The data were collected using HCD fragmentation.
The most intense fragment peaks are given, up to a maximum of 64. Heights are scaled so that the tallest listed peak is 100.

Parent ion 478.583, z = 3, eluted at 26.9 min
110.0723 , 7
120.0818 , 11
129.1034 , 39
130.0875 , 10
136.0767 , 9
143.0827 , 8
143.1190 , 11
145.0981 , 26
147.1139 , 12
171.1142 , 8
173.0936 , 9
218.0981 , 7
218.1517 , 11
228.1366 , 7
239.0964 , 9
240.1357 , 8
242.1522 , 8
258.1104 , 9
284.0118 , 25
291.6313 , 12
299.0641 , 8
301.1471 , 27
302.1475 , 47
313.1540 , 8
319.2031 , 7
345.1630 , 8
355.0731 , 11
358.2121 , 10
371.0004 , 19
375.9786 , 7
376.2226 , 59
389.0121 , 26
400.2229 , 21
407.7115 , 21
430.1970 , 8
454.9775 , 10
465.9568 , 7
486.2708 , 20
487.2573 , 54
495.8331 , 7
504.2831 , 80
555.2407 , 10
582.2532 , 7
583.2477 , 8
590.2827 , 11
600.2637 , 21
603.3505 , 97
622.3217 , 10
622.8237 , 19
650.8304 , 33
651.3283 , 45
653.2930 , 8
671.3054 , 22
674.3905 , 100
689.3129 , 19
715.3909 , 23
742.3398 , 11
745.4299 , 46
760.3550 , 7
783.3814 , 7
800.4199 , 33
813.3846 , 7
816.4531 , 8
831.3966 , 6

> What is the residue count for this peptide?
15 amino acid residues.

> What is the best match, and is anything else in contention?
TAQETSAAAVQGTAK
How sure: 0.99

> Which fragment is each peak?
129.1034: y1-H2O | 130.0875: y1-NH3 | 143.0827: int(AA) | 143.1190: int(AV-CO) | 145.0981: a2 | 147.1139: y1 | 171.1142: int(AV) | 173.0936: b2 | 218.1517: y2 | 228.1366: int(VQ) | 242.1522: int(AAV) | 258.1104: int(QE) | 319.2031: y3 | 358.2121: y4-H2O | 376.2226: y4 | 400.2229: y9-NH3²⁺ | 430.1970: b4 | 486.2708: y5-H2O | 487.2573: y5-NH3 | 504.2831: y5 | 600.2637: b6-H2O | 603.3505: y6 | 622.3217: y13-H2O²⁺ | 622.8237: y13-NH3²⁺ | 671.3054: b7-H2O | 674.3905: y7 | 689.3129: b7 | 742.3398: b8-H2O | 745.4299: y8 | 760.3550: b8 | 813.3846: b9-H2O | 816.4531: y9 | 831.3966: b9

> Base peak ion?
Peak at m/z 674.3905, assigned y7: the last 7 residues (AVQGTAK), charge 1+.

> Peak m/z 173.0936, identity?
m/z 173.0936 corresponds to b2, i.e. the first 2 residues (TA), charge 1+.

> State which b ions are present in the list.
b2, b4, b7, b8 and b9.